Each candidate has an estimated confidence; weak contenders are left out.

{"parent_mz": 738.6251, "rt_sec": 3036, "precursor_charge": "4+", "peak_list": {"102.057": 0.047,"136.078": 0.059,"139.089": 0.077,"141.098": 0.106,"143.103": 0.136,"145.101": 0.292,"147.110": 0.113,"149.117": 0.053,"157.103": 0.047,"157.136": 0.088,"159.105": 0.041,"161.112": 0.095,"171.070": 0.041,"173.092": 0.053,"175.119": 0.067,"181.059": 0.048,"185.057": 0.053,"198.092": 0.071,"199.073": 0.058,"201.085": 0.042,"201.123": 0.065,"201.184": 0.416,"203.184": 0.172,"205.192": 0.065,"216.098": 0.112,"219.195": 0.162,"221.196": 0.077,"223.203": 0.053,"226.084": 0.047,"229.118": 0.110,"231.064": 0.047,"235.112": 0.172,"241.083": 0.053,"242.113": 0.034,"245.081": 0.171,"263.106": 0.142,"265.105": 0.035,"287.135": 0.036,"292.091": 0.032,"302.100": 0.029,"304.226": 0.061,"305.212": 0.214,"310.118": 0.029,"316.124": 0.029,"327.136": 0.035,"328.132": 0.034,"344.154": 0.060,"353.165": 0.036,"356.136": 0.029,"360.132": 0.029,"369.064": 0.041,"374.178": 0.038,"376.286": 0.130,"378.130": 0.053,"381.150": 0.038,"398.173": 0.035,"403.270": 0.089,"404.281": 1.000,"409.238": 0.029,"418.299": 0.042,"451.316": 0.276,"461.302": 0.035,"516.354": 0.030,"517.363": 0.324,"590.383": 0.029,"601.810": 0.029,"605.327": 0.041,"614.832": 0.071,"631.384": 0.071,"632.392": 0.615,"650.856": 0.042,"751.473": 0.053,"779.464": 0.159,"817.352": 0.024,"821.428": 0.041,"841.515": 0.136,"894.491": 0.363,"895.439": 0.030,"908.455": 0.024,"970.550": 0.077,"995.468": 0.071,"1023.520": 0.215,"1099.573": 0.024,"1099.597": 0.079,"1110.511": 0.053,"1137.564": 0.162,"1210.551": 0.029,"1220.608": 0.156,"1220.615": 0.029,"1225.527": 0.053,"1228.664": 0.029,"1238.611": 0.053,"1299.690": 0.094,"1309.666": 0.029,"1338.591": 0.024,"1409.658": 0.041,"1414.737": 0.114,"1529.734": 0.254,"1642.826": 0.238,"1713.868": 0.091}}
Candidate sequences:
* (itraq8)-VIDFDENTALDDAEEESFRK(itraq8)	confident, 99%
Calculated mass: 2950.4657 Da
Precursor error: +1.9 ppm
Matched intensity: 54%
Cleavages seen: 17 of 19
Protein match: Reticulocalbin-2 (RCN2, Q14257)
Protein positions: 130-149
Fragment ions:
- 173.092: internal TA
- 201.123: internal ID-CO
- 216.098: internal NT
- 229.118: internal ID
- 287.135: internal NTA
- 302.100: internal DDA
- 305.212: whole tag
- 376.286: a1
- 378.130: internal DFD
- 404.281: b1
- 451.316: y1
- 517.363: b2
- 590.383: y2-NH3
- 614.832: y7²⁺
- 632.392: b3
- 779.464: b4
- 841.515: y4
- 894.491: b5
- 970.550: y5
- 1023.520: b6
- 1099.597: y6
- 1137.564: b7
- 1220.608: b8-H2O
- 1228.664: y7
- 1238.611: b8
- 1299.690: y8
- 1309.666: b9
- 1414.737: y9
- 1529.734: y10
- 1642.826: y11
- 1713.868: y12

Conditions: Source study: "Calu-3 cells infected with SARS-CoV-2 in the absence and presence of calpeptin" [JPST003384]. The analysed material came from Homo sapiens. Sample conditions: strain: Calu-3; material: cells. Protease used: trypsin. Data acquired on TripleTOF 5600.